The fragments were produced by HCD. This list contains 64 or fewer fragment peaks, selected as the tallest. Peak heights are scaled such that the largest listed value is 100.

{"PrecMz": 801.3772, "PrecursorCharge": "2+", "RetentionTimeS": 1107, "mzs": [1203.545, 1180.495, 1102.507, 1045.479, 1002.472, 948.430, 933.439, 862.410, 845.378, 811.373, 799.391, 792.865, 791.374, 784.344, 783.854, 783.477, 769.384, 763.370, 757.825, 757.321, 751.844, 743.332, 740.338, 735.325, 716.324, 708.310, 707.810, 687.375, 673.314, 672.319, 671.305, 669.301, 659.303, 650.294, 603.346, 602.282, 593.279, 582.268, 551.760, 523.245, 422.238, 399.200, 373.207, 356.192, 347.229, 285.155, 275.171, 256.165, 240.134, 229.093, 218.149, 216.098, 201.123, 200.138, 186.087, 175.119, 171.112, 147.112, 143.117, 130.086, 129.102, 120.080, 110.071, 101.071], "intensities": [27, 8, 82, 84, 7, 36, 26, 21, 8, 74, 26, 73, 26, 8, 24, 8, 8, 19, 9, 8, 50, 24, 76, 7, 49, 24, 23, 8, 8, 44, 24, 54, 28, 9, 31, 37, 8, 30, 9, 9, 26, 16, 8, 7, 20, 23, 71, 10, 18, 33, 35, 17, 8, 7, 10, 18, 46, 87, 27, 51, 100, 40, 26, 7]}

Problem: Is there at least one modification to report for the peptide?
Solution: Yep: carbamidomethylation on C12.

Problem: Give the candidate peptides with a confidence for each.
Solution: VANNTGPHAASC[+57.0215]FGAK, 0.99

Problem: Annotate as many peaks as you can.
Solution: y1-H2O at 129.10, y1 at 147.11, y10 at 1045.48, y11 at 1102.51, y7 at 740.34, y8 at 811.37, precursor-NH3^2 at 792.87, y3 at 275.17, y6 at 669.30, y1-NH3 at 130.09, y15^2 at 751.84, y14^2 at 716.32, b2 at 171.11, immonium F at 120.08, y12^2 at 602.28, y9 at 948.43, y2 at 218.15, internal-NN at 229.09, y5 at 582.27, y13^2 at 659.30, a2 at 143.12, y12 at 1203.55, b8 at 791.37, immonium H at 110.07, y4 at 422.24, y15-NH3^2 at 743.33, y14-NH3^2 13C at 708.31, y14-NH3^2 at 707.81, b3 at 285.16, b9 at 862.41, internal-NT at 216.10, b4 at 399.20, internal-AN at 186.09, y13-H2O^2 at 650.29, y10^2 at 523.25, y11^2 at 551.76, y12-H2O^2 at 593.28, b9-NH3 at 845.38, y2-NH3 at 201.12, b11-H2O at 1002.47, y2-H2O at 200.14

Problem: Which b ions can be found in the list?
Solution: b2, b3, b4, b8 and b9.

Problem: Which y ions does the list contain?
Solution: y1, y2, y3, y4, y5, y6, y7, y8, y9, y10, y11, y12, y13, y14 and y15.

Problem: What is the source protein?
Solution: Catenin delta-1 (CTNND1, O60716), residues 607 to 622.